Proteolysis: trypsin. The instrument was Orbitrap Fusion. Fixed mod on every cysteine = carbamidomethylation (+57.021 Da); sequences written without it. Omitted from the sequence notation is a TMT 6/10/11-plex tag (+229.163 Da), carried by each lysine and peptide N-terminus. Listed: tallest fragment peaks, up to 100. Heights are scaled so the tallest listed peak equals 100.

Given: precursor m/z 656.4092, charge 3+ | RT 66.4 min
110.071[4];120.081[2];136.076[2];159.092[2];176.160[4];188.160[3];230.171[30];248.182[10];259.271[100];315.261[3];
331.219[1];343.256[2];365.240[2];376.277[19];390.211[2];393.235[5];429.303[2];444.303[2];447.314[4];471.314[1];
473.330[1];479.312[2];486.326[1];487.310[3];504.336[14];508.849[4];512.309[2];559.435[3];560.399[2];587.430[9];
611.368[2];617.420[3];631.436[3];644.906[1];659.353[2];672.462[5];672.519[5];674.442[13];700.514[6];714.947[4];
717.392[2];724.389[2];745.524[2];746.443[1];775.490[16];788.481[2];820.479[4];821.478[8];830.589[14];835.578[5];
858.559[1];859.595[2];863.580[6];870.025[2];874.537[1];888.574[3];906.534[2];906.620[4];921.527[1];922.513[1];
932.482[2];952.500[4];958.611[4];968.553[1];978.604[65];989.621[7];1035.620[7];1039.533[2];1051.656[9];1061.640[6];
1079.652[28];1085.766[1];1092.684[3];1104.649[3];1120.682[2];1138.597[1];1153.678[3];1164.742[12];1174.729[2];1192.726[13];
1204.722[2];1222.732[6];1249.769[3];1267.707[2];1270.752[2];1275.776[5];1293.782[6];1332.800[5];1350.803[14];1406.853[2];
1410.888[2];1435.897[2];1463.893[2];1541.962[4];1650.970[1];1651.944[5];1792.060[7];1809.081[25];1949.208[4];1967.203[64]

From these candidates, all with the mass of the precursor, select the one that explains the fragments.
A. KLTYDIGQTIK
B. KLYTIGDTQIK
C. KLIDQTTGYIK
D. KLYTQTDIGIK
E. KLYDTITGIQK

The answer is KLYDTITGIQK, option E.

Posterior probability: 99%
Peak annotations: 376.28 y1; 504.34 y2; 617.42 y3; 674.44 y4; 775.49 y5; 888.57 y6; 989.62 y7; 1104.65 y8; 1267.71 y9; 587.43 b1; 700.51 b2; 863.58 b3; 978.60 b4; 1079.65 b5; 1293.78 b7; 1350.80 b8; 1463.89 b9; 486.33 y2-H2O; 487.31 y2-NH3; 1061.64 b5-H2O; 1174.73 b6-H2O; 1275.78 b7-H2O; 1332.80 b8-H2O; 559.44 a1; 672.52 a2; 835.58 a3; 1051.66 a5; 1435.90 a9; 136.08 imm Y; 230.17 tag ion